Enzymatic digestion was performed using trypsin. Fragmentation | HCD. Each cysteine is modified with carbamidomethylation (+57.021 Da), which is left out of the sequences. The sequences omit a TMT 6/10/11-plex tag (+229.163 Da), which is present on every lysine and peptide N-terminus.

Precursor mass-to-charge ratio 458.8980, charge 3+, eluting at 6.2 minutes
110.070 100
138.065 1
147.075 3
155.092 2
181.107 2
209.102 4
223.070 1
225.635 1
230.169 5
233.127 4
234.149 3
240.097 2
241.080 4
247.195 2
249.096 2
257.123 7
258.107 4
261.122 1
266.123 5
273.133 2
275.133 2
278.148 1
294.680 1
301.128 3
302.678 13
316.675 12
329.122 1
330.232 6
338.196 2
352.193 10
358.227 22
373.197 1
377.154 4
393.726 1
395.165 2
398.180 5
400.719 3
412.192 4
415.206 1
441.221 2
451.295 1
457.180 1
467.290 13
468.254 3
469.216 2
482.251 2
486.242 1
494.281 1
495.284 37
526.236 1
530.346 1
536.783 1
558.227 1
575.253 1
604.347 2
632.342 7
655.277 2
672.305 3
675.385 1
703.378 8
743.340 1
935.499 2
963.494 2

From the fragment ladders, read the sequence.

The precursor ion (m/z 458.8980, charge 3+) has a neutral mass of 1373.672 Da.

Take water plus a proton (19.018) as the start and read the y series from the C-terminus:
y1 147.075: +128.057 = Q
y2 275.133: +128.058 = Q
y3 412.192: +137.059 = H
y4 575.253: +163.061 = Y
y5 672.305: +97.052 = P
y6 743.340: +71.035 = A
Delta (MH+ - last y): 631.34 = a gap that this step does not resolve

b ions, from the N-terminus, starting at a proton (1.007):
b1 358.227: +357.220 = Q with the terminal +229.16
b2 495.284: +137.057 = H
b3 632.342: +137.058 = H
b4 703.378: +71.036 = A
b6 963.494: +260.116 = a mass that would fit L/I + M(+15.99), or P + Y
Step from the last b ion to MH+ less water: 393.17 = a gap that this step does not resolve

The assignment is QHHAPYHQQ, and calculation gives its mass as 1373.679 Da.

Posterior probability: 99%
Peaks accounted for: 147.075 is y1; 275.133 is y2; 412.192 is y3; 575.253 is y4; 672.305 is y5; 743.340 is y6; 358.227 is b1; 495.284 is b2; 632.342 is b3; 316.675 is b3^2; 703.378 is b4; 352.193 is b4^2; 400.719 is b5^2; 963.494 is b6; 482.251 is b6^2; 257.123 is y2-H2O; 258.107 is y2-NH3; 395.165 is y3-NH3; 558.227 is y4-NH3; 655.277 is y5-NH3; 330.232 is a1; 467.290 is a2; 604.347 is a3; 675.385 is a4; 935.499 is a6; 181.107 is internal HA-CO; 209.102 is internal HA; 233.127 is internal PY-CO; 261.122 is internal PY; 266.123 is internal HQ; 273.133 is internal YH-CO; 301.128 is internal YH; 398.180 is internal PYH; 469.216 is internal HAPY; 526.236 is internal PYHQ; 110.070 is imm(H); 230.169 is whole tag